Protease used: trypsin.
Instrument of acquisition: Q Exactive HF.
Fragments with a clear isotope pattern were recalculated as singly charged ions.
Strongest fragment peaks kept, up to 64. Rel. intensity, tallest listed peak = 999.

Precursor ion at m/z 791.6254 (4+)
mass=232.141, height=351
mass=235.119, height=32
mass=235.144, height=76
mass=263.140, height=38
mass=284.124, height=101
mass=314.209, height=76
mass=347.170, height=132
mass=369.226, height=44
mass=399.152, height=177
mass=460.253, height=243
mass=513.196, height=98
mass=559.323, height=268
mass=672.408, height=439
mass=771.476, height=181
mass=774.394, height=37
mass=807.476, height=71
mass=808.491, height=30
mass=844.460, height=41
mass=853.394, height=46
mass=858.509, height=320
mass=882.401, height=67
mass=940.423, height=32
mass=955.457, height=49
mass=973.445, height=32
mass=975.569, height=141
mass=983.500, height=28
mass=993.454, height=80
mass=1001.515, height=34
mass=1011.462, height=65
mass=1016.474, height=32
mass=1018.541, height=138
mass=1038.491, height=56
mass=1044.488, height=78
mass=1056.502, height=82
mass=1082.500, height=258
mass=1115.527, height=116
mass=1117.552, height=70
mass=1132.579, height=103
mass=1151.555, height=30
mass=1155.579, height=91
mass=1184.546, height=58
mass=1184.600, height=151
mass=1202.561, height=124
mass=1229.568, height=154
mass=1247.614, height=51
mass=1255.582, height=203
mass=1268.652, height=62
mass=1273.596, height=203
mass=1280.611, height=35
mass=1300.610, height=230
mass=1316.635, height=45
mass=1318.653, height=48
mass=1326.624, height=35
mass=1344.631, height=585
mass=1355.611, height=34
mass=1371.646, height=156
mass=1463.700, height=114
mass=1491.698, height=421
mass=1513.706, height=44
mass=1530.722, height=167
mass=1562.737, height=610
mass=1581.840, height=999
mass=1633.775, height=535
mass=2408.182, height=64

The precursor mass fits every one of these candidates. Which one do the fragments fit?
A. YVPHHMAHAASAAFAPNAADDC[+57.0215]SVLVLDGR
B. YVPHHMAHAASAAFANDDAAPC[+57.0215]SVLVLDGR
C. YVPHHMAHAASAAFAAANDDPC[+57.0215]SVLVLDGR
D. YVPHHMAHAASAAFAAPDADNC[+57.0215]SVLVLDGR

D, sequence YVPHHMAHAASAAFAAPDADNC[+57.0215]SVLVLDGR. Matches (b and y ions) = 17 for A, 17 for B, 19 for C and 23 for D.

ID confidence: 99%
Ions assigned: 232.141 is y2 +GR, 347.170 is y3 +D, 460.253 is y4 +L, 559.323 is y5 +V, 672.408 is y6 +L, 771.476 is y7 +V, 858.509 is y8 +S, 1018.541 is y9 +C[+57.0215], 1132.579 is y10 +N, 1247.614 is y11 +D, 1318.653 is y12 +A, 1530.722 is y14 +PD, 263.140 is b2 +YV, 973.445 is b8, 1044.488 is b9 +A, 1115.527 is b10 +A, 1202.561 is b11 +S, 1273.596 is b12 +A, 1344.631 is b13 +A, 1491.698 is b14 +F, 1562.737 is b15 +A, 1633.775 is b16 +A, 1016.474 is b20++, 1001.515 is y9-NH3, 1513.706 is y14-NH3, 1184.546 is b11-H2O, 1255.582 is b12-H2O, 1326.624 is b13-H2O, 235.144 is a2, 1316.635 is a13, 1463.700 is a14, 235.119 is PH internal, 284.124 is APD internal, 399.152 is PDAD internal, 513.196 is PDADN internal